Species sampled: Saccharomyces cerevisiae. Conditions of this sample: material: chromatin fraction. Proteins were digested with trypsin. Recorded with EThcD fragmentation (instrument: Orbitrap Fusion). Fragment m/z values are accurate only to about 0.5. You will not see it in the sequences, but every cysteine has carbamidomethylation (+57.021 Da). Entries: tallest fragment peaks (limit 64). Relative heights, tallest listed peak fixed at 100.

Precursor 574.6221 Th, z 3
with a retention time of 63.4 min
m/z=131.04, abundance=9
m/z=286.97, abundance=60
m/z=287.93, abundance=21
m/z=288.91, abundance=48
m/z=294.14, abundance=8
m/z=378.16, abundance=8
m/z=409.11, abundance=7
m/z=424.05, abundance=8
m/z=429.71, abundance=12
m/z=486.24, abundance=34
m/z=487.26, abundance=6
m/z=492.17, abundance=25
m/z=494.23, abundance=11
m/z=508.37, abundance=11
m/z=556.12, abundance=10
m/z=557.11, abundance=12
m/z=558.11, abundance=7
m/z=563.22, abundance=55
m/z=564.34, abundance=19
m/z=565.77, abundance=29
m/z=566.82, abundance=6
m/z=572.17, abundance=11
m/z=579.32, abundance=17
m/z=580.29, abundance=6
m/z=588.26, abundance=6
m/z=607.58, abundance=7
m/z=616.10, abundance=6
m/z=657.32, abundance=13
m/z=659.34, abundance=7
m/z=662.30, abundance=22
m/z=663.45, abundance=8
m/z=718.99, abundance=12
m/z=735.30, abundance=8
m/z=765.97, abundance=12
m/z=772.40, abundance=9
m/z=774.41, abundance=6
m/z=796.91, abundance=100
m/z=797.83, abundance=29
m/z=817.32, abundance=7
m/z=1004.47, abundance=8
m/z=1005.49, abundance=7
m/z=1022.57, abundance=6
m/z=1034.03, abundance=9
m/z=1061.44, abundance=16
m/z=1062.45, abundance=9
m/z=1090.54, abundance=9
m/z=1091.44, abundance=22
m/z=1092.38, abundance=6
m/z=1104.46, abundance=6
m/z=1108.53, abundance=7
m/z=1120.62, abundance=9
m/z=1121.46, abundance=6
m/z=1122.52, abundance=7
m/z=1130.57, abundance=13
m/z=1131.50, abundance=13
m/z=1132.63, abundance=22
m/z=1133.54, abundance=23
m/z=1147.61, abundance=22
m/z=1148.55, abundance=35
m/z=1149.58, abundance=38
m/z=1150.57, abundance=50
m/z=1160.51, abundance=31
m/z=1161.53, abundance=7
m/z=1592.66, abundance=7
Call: HPFSEFLEGVAVDFK
Conf.: 99%
Modifications: none; Source protein: Chromatin structure-remodeling complex protein RSC6 (RSC6, P25632); Organism: Saccharomyces cerevisiae; Observed mass: 1720.844 Da; Order not shown by the fragments: H1-S4, F6-L7
Peak annotations:
m/z=131.04, abundance=9, label=z1
m/z=286.97, abundance=60, label=none
m/z=287.93, abundance=21, label=none
m/z=288.91, abundance=48, label=none
m/z=294.14, abundance=8, label=y2
m/z=378.16, abundance=8, label=none
m/z=409.11, abundance=7, label=y3
m/z=424.05, abundance=8, label=none
m/z=429.71, abundance=12, label=b7++
m/z=486.24, abundance=34, label=c4
m/z=487.26, abundance=6, label=none
m/z=492.17, abundance=25, label=z4
m/z=494.23, abundance=11, label=b8++
m/z=508.37, abundance=11, label=y4
m/z=556.12, abundance=10, label=none
m/z=557.11, abundance=12, label=none
m/z=558.11, abundance=7, label=none
m/z=563.22, abundance=55, label=z5
m/z=564.34, abundance=19, label=none
m/z=565.77, abundance=29, label=none
m/z=566.82, abundance=6, label=none
m/z=572.17, abundance=11, label=b10++
m/z=579.32, abundance=17, label=y5
m/z=580.29, abundance=6, label=none
m/z=588.26, abundance=6, label=none
m/z=607.58, abundance=7, label=none
m/z=616.10, abundance=6, label=none
m/z=657.32, abundance=13, label=b12++
m/z=659.34, abundance=7, label=none
m/z=662.30, abundance=22, label=z6
m/z=663.45, abundance=8, label=none
m/z=718.99, abundance=12, label=none
m/z=735.30, abundance=8, label=y7
m/z=765.97, abundance=12, label=none
m/z=772.40, abundance=9, label=none
m/z=774.41, abundance=6, label=none
m/z=796.91, abundance=100, label=c14++
m/z=797.83, abundance=29, label=none
m/z=817.32, abundance=7, label=none
m/z=1004.47, abundance=8, label=c8
m/z=1005.49, abundance=7, label=none
m/z=1022.57, abundance=6, label=none
m/z=1034.03, abundance=9, label=none
m/z=1061.44, abundance=16, label=c9
m/z=1062.45, abundance=9, label=none
m/z=1090.54, abundance=9, label=none
m/z=1091.44, abundance=22, label=none
m/z=1092.38, abundance=6, label=none
m/z=1104.46, abundance=6, label=none
m/z=1108.53, abundance=7, label=z10
m/z=1120.62, abundance=9, label=none
m/z=1121.46, abundance=6, label=none
m/z=1122.52, abundance=7, label=none
m/z=1130.57, abundance=13, label=none
m/z=1131.50, abundance=13, label=none
m/z=1132.63, abundance=22, label=none
m/z=1133.54, abundance=23, label=none
m/z=1147.61, abundance=22, label=none
m/z=1148.55, abundance=35, label=none
m/z=1149.58, abundance=38, label=none
m/z=1150.57, abundance=50, label=none
m/z=1160.51, abundance=31, label=c10
m/z=1161.53, abundance=7, label=none
m/z=1592.66, abundance=7, label=c14